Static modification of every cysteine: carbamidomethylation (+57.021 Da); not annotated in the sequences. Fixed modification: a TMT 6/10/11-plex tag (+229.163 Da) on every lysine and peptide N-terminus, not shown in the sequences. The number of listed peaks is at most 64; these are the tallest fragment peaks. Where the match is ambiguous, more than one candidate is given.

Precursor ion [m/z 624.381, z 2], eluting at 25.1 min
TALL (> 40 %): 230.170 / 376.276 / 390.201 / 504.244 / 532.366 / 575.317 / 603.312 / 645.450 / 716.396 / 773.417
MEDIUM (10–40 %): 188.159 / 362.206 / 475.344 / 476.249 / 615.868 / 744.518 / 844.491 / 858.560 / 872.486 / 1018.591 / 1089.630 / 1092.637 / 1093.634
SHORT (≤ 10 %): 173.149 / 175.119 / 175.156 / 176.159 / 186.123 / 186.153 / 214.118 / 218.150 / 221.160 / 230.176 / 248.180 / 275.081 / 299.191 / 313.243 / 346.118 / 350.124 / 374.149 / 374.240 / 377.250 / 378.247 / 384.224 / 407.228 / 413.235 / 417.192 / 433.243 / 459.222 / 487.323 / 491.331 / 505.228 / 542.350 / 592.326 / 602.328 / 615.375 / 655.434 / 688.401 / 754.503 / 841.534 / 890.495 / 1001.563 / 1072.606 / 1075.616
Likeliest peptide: CNVIGVK (very strong, 99%)
PTMs: only the fixed ones; Molecular formula: C49[13C]8H100N12[15N]2O14S; Monoisotopic mass: 1246.7473 Da; Precursor neutral mass: 1246.747 Da; Residues whose order the peaks leave open: none
Marked peaks: {"376.28": "y1 +K", "475.34": "y2 +V", "532.37": "y3 +G", "645.45": "y4 +I", "744.52": "y5 +V", "858.56": "y6 +N", "390.20": "b1 +C", "504.24": "b2 +N", "603.31": "b3 +V", "716.40": "b4 +I", "773.42": "b5 +G", "872.49": "b6 +V", "841.53": "y6-NH3", "362.21": "a1", "476.25": "a2", "575.32": "a3", "688.40": "a4", "844.49": "a6", "615.38": "precursor-H2O++", "615.87": "precursor-NH3++", "186.12": "int(NV-CO)", "214.12": "int(NV)", "384.22": "int(NVIG)", "230.17": "intact tag"}

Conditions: The sample was obtained from Rattus norvegicus. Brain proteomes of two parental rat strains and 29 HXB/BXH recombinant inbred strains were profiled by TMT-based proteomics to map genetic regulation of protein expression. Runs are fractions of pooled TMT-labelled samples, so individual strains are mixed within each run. Recorded for this sample: material: whole brain. Proteolysis: trypsin. How were the spectra acquired? On Orbitrap Fusion, using HCD.